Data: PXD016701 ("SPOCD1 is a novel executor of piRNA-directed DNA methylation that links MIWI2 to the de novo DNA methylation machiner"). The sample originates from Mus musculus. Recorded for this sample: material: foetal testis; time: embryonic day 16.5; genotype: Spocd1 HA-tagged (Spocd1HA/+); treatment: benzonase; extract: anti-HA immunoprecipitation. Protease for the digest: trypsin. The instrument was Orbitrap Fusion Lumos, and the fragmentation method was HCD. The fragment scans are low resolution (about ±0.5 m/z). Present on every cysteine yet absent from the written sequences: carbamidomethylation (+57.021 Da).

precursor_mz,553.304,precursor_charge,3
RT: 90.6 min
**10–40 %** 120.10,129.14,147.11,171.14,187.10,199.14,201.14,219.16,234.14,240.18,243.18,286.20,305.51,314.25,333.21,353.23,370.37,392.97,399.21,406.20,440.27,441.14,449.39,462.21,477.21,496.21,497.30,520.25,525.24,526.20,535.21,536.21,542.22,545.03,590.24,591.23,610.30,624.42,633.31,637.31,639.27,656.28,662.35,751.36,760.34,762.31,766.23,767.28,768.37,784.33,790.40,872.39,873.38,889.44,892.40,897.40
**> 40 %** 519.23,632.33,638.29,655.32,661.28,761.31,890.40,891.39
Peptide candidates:
* QKDGILIEELGEVSK (prob. 99%)
Elemental formula: C72H124N18O26
Calculated monoisotopic mass: 1656.8934 Da
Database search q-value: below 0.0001
Order not shown by the fragments: Q1-I5
Marked peaks: 147.11 (y1); 234.14 (y2); 333.21 (y3); 462.21 (y4); 519.23 (y5); 632.33 (y6); 761.31 (y7); 890.40 (y8); 542.22 (b5); 655.32 (b6); 768.37 (b7); 897.40 (b8); 449.39 (b8(2+)); 525.24 (b5-NH3); 637.31 (b6-H2O); 638.29 (b6-NH3); 129.14 (b2(2+) or y1-H2O); 520.25 (y5 iso1); 633.31 (y6 iso1); 639.27 (b6-NH3 iso1); 656.28 (b6 iso1); 762.31 (y7 iso1); 891.39 (y8 iso1)